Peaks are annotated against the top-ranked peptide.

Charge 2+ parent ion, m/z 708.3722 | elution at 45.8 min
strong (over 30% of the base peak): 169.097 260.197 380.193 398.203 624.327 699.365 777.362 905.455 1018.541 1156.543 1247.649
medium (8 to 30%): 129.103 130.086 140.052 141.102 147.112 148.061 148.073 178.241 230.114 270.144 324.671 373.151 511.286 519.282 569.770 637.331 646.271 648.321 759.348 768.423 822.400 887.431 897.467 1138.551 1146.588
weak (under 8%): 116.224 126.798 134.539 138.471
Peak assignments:
y1-18	129.103
y1-17	130.086
a2	141.102
y1	147.112
b2	169.097
internal-TQ	230.114
y2	260.197
b3	270.144
b4-18	380.193
b4	398.203
b5	511.286
y5	519.282
b11-18^2	569.770
y11^2	624.327
y6	648.321
precursor-18^2	699.365
y7-18	759.348
b7	768.423
y7	777.362
b8	897.467
y8	905.455
y9	1018.541
b11	1156.543
y11	1247.649
ID: (+26)-AATQLKEEGSDIK (confidence 90%)
Mods: an acetaldehyde adduct on the N-terminus | Precursor mass error: -0.4 ppm | Intensity explained: 83% | Bond coverage: 9 of 12 | Protein match: Protein disulfide-isomerase 2 (pdi-2, Q17770) | Residues: 65-77 | Measured neutral mass: 1414.730 Da | Residues whose order the peaks leave open: A1-A2, G9-D11

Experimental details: The sample was obtained from Caenorhabditis elegans. The sample: material: whole body; genotype: wild type; treatment: Escherichia coli OP50 (control); time: 12 h post L4 (young adult); medium: peptone-free medium plates. The protease here was trypsin. The instrument in this experiment was Orbitrap Fusion Lumos; ions were fragmented by HCD.